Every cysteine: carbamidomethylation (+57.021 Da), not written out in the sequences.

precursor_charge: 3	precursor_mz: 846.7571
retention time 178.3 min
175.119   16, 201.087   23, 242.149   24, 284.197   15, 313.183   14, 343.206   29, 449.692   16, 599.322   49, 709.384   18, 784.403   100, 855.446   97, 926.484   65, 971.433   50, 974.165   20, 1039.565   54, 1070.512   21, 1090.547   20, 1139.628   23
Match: LQADEVDEAVLGCVLAAGQGQAPAR
Certainty: probable
Modifications: only the fixed ones
Elemental formula: C106H176N32O38S
Calculated monoisotopic mass: 2537.2544 Da
Matched intensity: 85%
Backbone bonds with an ion: 11 of 24
Protein's organism: Pseudomonas aeruginosa
Peaks accounted for: 175.12 -> y1 | 201.09 -> internal EA | 242.15 -> b2 | 284.20 -> internal AVL | 313.18 -> b3 | 343.21 -> y3 | 599.32 -> y6 | 784.40 -> y8 | 855.45 -> y9 | 926.48 -> y10 | 971.43 -> b9 | 1039.57 -> y11 | 1070.51 -> b10

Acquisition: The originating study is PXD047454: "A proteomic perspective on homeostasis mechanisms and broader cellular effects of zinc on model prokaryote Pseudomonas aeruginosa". The sample was prepared from Pseudomonas aeruginosa PAO1. Recorded for this sample: material: cells; medium: M9 minimal medium; time: 16 h (mid-log phase). Protein cleavage by trypsin. The measurements were made on Q Exactive.